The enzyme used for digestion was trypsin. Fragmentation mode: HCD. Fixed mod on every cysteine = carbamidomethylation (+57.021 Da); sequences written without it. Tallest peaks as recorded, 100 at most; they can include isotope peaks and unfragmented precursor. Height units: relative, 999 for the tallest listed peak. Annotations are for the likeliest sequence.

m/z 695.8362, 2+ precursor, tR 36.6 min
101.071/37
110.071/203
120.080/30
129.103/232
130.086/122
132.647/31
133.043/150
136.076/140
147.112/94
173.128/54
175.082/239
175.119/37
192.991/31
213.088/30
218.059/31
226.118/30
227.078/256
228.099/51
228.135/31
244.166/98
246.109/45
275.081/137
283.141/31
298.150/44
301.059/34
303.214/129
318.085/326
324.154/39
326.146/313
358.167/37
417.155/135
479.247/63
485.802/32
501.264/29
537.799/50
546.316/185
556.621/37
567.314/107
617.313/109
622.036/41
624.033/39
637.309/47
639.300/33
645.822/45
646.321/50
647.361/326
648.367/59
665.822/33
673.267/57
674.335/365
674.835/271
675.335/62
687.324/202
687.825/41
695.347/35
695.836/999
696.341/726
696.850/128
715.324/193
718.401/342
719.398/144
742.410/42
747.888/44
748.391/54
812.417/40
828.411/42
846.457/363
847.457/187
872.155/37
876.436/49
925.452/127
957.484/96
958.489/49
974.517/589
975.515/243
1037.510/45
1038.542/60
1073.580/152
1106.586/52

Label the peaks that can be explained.
imm Q 101.071, y1-H2O 129.103, y1-NH3 130.086, imm C(cam) 133.043, y1 147.112, GC internal 218.059, VQ internal 228.135, y2 303.214, b3 318.085, b4 417.155, y8-NH3^2 479.247, y4 546.316, y10^2 617.313, y11-NH3^2 637.309, y11^2 645.822, y11^2 isotope 646.321, y5 647.361, y5 isotope 648.367, b6 673.267, precursor-NH3^2 687.324, precursor-NH3^2 isotope 687.825, precursor^2 695.836, precursor^2 isotope 696.341, y6 718.401, y7 846.457, y7 isotope 847.457, y8-NH3 957.484, y8-NH3 isotope 958.489, y8 974.517, y8 isotope 975.515, y9 1073.580

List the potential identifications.
(carb)-GGCVQQATGWRK (near certain)

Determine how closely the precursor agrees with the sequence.
The error is +0.5 ppm relative to the theoretical m/z of 695.8359.

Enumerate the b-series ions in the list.
b3, b4 and b6.

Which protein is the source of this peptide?
RNA-binding protein 6 (RBM6, P78332), residues 1055 to 1066.

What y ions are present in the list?
y1, y2, y4, y5, y6, y7, y8, y9, y10 and y11.